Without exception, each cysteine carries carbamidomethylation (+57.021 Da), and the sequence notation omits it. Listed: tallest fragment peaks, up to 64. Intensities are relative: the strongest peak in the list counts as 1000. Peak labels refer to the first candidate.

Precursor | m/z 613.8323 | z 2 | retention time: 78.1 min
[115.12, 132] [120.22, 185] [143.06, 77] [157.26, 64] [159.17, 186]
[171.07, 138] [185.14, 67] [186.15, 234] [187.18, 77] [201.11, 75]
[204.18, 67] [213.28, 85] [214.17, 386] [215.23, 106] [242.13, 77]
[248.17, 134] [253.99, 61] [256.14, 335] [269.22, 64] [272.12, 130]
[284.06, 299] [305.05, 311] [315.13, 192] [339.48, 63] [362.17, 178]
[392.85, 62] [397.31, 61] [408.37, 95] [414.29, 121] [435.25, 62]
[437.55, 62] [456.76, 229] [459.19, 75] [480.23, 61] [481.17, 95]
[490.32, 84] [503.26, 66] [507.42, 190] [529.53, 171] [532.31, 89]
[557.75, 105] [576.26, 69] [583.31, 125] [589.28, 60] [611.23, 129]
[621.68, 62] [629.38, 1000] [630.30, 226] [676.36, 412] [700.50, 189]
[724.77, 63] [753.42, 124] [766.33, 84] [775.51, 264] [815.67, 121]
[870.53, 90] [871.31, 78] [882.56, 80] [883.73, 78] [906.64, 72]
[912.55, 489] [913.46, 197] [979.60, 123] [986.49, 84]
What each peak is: y3 = 305.05 | y4 = 362.17 | y6 = 532.31 | y7 = 629.38 | y8^2+ = 408.37 | y9 = 912.55 | y9^2+ = 456.76 | y10^2+ = 507.42 | b2 = 214.17 | b3 = 315.13 | b7 = 766.33 | y2-NH3 = 201.11 | a2 = 186.15 | imm(W) = 159.17 | y7 iso1 = 630.30 | y9 iso1 = 913.46
Peptide candidates: {"[+43.0058]-GITPWPAVGSAK": "high"}
Mods: carbamylation on the N-terminus; Chemical formula: C56H87N15O16; Precursor mass error: +3.7 ppm; Share of listed intensity explained: 43%; Protein: Inositol-3-phosphate synthase (BK022_13930, A0A1S1P4I2); Protein's organism: Methylorubrum extorquens; Order not shown by the fragments: G1-I2, S10-K12

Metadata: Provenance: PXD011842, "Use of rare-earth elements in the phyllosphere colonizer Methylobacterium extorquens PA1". The sample material stems from Methylorubrum extorquens PA1. Protease for the digest: trypsin. Spectra were recorded on Orbitrap Fusion using HCD fragmentation. Fragment m/z values are accurate only to about 0.5.